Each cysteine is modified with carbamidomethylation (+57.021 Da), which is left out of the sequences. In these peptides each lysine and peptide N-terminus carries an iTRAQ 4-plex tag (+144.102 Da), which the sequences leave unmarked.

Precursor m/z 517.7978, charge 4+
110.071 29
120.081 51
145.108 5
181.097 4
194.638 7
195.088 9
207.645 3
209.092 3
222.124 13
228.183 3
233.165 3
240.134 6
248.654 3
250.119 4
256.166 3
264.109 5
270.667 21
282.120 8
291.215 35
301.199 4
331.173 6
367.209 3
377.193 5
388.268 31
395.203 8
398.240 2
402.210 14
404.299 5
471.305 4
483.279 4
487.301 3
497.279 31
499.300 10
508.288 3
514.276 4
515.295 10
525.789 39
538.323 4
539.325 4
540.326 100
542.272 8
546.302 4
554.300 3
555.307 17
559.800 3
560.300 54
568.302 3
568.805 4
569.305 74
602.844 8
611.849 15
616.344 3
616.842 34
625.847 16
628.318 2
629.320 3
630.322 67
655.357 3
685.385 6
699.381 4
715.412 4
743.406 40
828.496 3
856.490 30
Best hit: GEALDLLHGSLFLST[-18.0106]PK
Match confidence: 65%
Other contenders: GEALDLLHGSLFLS[-18.0106]TPK (confidence 20%)
The peaks do not settle the modification site.
Observed mass: 2067.162 Da
Peaks accounted for under the best match: 110.071 is imm. H; 120.081 is imm. F; 145.108 is intact tag; 181.097 is int T[-18.0106]P; 194.638 is y2++; 195.088 is int HG; 264.109 is int HGS-H2O; 270.667 is y4-H2O++; 282.120 is int HGS; 291.215 is y1+; 331.173 is b2+; 388.268 is y2+; 395.203 is int LHGS; 402.210 is b3+; 471.305 is y3+; 487.301 is a4+; 497.279 is b8++; 515.295 is b4+; 525.789 is b9++; 538.323 is y9++; 540.326 is y4-H2O+; 560.300 is b10-H2O++; 569.305 is b10++; 616.842 is b11-H2O++; 625.847 is b11++; 630.322 is b5+; 699.381 is b12++; 715.412 is a6+; 743.406 is b6+; 828.496 is a7+; 856.490 is b7+

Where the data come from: The sample material stems from Mus musculus. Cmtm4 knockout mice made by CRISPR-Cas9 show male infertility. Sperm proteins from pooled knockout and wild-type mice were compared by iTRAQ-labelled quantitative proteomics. Experimental condition: material: sperm; itraq mix: Cmtm4 knockout and wild type. Proteins were subjected to digestion with trypsin. Acquired on Q Exactive.